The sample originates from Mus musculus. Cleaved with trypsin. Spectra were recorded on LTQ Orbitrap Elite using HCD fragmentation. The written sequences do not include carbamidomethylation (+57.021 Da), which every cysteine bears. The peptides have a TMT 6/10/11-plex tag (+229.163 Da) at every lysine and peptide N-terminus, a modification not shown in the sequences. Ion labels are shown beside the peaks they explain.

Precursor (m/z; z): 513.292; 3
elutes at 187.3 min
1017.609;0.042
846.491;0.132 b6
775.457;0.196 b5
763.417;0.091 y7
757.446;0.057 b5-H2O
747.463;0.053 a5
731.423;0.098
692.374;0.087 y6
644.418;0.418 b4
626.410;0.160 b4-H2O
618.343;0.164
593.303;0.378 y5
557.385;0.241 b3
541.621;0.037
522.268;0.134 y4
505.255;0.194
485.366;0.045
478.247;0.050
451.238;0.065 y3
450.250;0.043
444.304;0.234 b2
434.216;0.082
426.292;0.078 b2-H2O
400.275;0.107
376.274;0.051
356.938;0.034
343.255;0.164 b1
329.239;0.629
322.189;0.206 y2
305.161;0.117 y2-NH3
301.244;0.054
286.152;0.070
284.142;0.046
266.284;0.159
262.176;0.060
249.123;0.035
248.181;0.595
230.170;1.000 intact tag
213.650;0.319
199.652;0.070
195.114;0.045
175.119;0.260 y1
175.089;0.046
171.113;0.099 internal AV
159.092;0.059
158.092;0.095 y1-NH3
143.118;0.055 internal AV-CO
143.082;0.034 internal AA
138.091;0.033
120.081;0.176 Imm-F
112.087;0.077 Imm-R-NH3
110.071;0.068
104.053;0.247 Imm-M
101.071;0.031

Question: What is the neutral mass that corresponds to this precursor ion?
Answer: Evaluating 3 × (m/z − 1.00728) gives 1536.854 Da.

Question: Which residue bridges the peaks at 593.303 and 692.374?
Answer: Between the peaks lies a gap of 99.071, matching valine (V), for which the residue mass is 99.068.

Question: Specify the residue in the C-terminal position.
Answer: That is arginine (R).

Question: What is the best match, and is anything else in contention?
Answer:
  LTLSMAVAAEFR (confidence 99%)

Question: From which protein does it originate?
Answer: Transcriptional regulator protein Pur-beta (Purb, O35295), residues 85 to 96.

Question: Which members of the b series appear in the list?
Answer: b1, b2, b3, b4, b5 and b6.

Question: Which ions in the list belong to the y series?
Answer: y1, y2, y3, y4, y5, y6 and y7.

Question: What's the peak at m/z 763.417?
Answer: m/z 763.417 is labelled y7, which refers to the last 7 residues (AVAAEFR), charge 1+.